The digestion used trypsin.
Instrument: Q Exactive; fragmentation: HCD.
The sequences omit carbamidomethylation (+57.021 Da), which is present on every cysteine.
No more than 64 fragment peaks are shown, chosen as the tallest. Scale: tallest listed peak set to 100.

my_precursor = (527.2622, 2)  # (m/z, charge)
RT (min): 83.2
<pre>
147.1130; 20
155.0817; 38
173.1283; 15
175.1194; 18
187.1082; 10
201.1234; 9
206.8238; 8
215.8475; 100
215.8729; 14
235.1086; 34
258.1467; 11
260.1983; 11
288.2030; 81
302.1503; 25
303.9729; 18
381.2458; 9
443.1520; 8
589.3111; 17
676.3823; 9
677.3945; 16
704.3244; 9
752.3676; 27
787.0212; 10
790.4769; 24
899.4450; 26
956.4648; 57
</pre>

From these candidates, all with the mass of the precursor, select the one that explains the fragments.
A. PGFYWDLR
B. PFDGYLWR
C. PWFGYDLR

Candidate A, PGFYWDLR.

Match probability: 99%
Fragment assignments: 155.0817 -> b2+ | 175.1194 -> y1+ | 288.2030 -> y2+ | 302.1503 -> b3+ | 589.3111 -> y4+ | 752.3676 -> y5+ | 899.4450 -> y6+ | 956.4648 -> y7+